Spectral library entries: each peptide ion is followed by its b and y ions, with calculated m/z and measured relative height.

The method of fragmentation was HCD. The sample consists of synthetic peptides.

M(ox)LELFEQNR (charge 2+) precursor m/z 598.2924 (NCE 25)
175.12	5 = y1
261.13	94 = b2
289.16	11 = y2
347.17	2 = y5++
390.17	86 = b3
403.71	2 = y6++
417.22	21 = y3
468.23	2 = y7++
503.25	27 = b4
546.26	54 = y4
650.32	8 = b5
693.33	100 = y5
779.36	4 = b6
806.42	89 = y6
907.42	1 = b7
935.46	98 = y7
1048.54	9 = y8

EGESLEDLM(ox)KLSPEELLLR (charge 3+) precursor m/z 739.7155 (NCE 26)
175.12	3 = y1
187.07	5 = b2
288.20	3 = y2
316.11	7 = b3
401.29	4 = y3
403.15	3 = b4
435.26	56 = y7++
478.77	12 = y8++
514.37	5 = y4
516.23	4 = b5
574.76	6 = b10++
599.36	5 = y10++
631.30	5 = b11++
643.41	7 = y5
645.27	3 = b6
672.88	6 = y11++
674.82	16 = b12++
729.42	9 = y12++
760.30	2 = b7
772.46	6 = y6
786.94	55 = y13++
851.46	56 = y14++
869.51	100 = y7
908.00	14 = y15++
951.52	26 = y16++
956.54	35 = y8
1016.04	6 = y17++
1020.42	3 = b9
1044.55	3 = y18++
1069.63	5 = y9
1148.51	2 = b10
1261.60	2 = b11
1348.63	6 = b12

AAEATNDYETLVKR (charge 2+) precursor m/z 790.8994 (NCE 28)
143.08	53 = b2
175.12	30 = y1
272.12	75 = b3
303.21	30 = y2
343.16	27 = b4
402.28	22 = y3
444.21	12 = b5
454.76	2 = y7++
512.28	3 = y8++
515.37	15 = y4
569.30	18 = y9++
616.41	37 = y5
619.82	37 = y10++
655.34	57 = y11++
673.28	10 = b7
719.86	63 = y12++
745.46	37 = y6
755.38	22 = y13++
908.52	75 = y7
1023.55	60 = y8
1137.59	97 = y9
1238.64	100 = y10
1309.67	42 = y11
1438.72	12 = y12

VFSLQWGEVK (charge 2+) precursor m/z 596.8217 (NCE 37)
147.11	30 = y1
246.18	50 = y2
247.14	66 = b2
334.18	26 = b3
375.22	11 = y3
432.25	71 = y4
618.32	100 = y5
746.38	33 = y6
859.47	27 = y7
946.50	97 = y8
1093.57	19 = y9

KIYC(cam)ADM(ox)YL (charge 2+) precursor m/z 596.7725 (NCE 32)
132.10	39 = y1
242.19	10 = b2
295.17	45 = y2
376.18	14 = b6++
405.25	24 = b3
442.20	7 = y3
449.69	6 = b7++
565.28	23 = b4
636.32	22 = b5
751.34	100 = b6
898.38	66 = b7
1061.44	23 = b8

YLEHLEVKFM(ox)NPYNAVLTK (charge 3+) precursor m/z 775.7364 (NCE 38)
147.11	70 = y1
248.16	100 = y2
277.15	33 = b2
361.24	48 = y3
406.20	4 = b3
453.26	8 = y8++
460.31	17 = y4
531.35	10 = y5
543.26	40 = b4
580.31	6 = b9++
645.39	21 = y6
653.83	7 = b10++
656.34	41 = b5
657.33	12 = y11++
710.85	14 = b11++
721.38	11 = y12++
759.38	9 = b12++
785.38	54 = b6
808.46	15 = y7
835.43	3 = y14++
840.91	5 = b13++
884.45	48 = b7
897.93	3 = b14++
905.51	44 = y8
933.45	9 = b15++
1012.55	9 = b8
1019.55	11 = y9

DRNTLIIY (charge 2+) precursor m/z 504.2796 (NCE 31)
182.08	36 = y1
295.17	21 = y2
300.66	3 = b5++
487.23	6 = b4
600.31	36 = b5
713.39	100 = b6
826.48	32 = b7

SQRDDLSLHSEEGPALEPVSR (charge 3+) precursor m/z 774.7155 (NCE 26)
175.12	10 = y1
216.10	3 = b2
262.15	4 = y2
372.20	2 = b3
401.69	1 = b7++
434.75	15 = y8++
458.27	54 = y4
463.26	2 = y9++
487.23	5 = b4
526.76	71 = b9++
570.28	48 = b10++
587.31	23 = y5
602.25	20 = b5
634.80	47 = b11++
699.32	100 = b12++
700.40	21 = y6
704.35	42 = y13++
715.34	7 = b6
727.83	80 = b13++
760.89	5 = y14++
771.44	9 = y7
776.36	8 = b14++
802.37	15 = b7
804.40	6 = y15++
811.87	26 = b15++
860.95	10 = y16++
868.42	11 = b16++
868.49	66 = y8
915.45	82 = b8
918.46	2 = y17++
925.51	82 = y9
932.94	33 = b17++
975.97	2 = y18++
1031.00	2 = b19++
1052.51	16 = b9
1054.02	1 = y19++
1054.55	43 = y10
1139.54	2 = b10
1183.60	27 = y11
1268.59	2 = b11
1270.63	56 = y12
1397.63	2 = b12
1407.69	2 = y13
1454.65	6 = b13

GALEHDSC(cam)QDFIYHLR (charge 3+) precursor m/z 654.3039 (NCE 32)
129.07	6 = b2
175.12	39 = y1
213.13	7 = y3++
242.15	5 = b3
288.20	16 = y2
294.67	15 = y4++
351.21	6 = y5++
424.74	8 = y6++
425.26	34 = y3
435.67	3 = b8++
508.25	7 = b5
546.29	27 = y8++
557.22	14 = b10++
588.33	100 = y4
623.28	9 = b6
626.30	2 = y9++
669.82	3 = y10++
701.41	47 = y5
710.31	13 = b7
727.33	7 = y11++
795.86	15 = y12++
848.48	29 = y6
860.38	5 = y13++
870.34	12 = b8
916.92	3 = y14++
963.50	21 = y7
998.40	4 = b9
1091.56	5 = y8
1113.43	24 = b10
1260.49	12 = b11
1338.63	3 = y10
1373.58	3 = b12
1453.65	3 = y11

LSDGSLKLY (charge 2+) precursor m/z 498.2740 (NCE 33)
182.08	70 = y1
201.12	63 = b2
295.17	15 = y2
316.15	4 = b3
373.17	22 = b4
423.26	50 = y3
441.73	2 = y8++
460.20	25 = b5
536.34	16 = y4
573.29	6 = b6
623.38	10 = y5
680.40	34 = y6
701.38	66 = b7
795.42	63 = y7
814.47	16 = b8
882.46	100 = y8

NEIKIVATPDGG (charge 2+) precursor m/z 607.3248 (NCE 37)
133.06	9 = y2
244.09	46 = b2
248.09	16 = y3
345.14	100 = y4
357.18	32 = b3
446.19	12 = y5
485.27	4 = b4
550.30	2 = y11++
598.36	16 = b5
697.42	9 = b6
768.46	5 = b7
857.47	2 = y9
869.51	4 = b8
970.56	1 = y10

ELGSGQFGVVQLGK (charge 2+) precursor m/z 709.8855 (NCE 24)
147.11	6 = y1
204.13	55 = y2
243.13	22 = b2
300.16	8 = b3
317.22	40 = y3
387.19	8 = b4
424.26	1 = y8++
444.21	3 = b5
445.28	51 = y4
488.28	3 = y9++
516.80	3 = y10++
544.35	58 = y5
560.31	5 = y11++
572.27	9 = b6
588.82	30 = y12++
643.41	13 = y6
645.36	13 = y13++
700.44	100 = y7
719.34	9 = b7
776.36	2 = b8
847.50	88 = y8
875.43	7 = b9
974.49	10 = b10
975.56	15 = y9
1032.58	45 = y10
1102.55	6 = b11
1119.62	16 = y11
1176.64	53 = y12
1215.64	8 = b12
1272.66	1 = b13

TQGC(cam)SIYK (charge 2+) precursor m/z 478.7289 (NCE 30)
147.11	16 = y1
230.11	24 = b2
287.14	1 = b3
310.18	23 = y2
423.26	4 = y3
428.21	3 = y7++
510.29	9 = y4
670.32	8 = y5
727.34	100 = y6
855.40	6 = y7

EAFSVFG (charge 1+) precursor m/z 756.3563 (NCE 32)
201.09	100 = b2
223.11	69 = y2
348.16	71 = b3
435.19	36 = b4
534.26	16 = b5